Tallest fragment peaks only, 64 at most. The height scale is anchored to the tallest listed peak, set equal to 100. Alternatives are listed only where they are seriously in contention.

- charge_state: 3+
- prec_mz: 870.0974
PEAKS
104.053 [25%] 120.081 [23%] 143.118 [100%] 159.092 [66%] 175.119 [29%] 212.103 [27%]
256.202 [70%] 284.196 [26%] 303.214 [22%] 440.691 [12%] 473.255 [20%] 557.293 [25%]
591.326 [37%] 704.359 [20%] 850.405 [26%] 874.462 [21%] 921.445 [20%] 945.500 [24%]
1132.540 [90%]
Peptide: (+57.02)-LISGEFIGALAMSEPNAGSDVVSMR
Confidence in the match: 0.40
Lower-ranked matches: another sequence or form - 0.60
Precursor neutral mass: 2607.270 Da
Explained peaks:
143.118 → a1
1132.540 → y11
256.202 → a2
591.326 → y5
175.119 → y1
212.103 → PN internal
284.196 → b2
850.405 → y8
104.053 → Imm-M
557.293 → b5
945.500 → b9
120.081 → Imm-F
874.462 → b8
704.359 → b6
921.445 → y9

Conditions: The sample analysed here came from Rattus norvegicus. Conditions of this sample: method: nanoLC-MS/MS, data-dependent acquisition, label-free. The digesting enzyme was trypsin.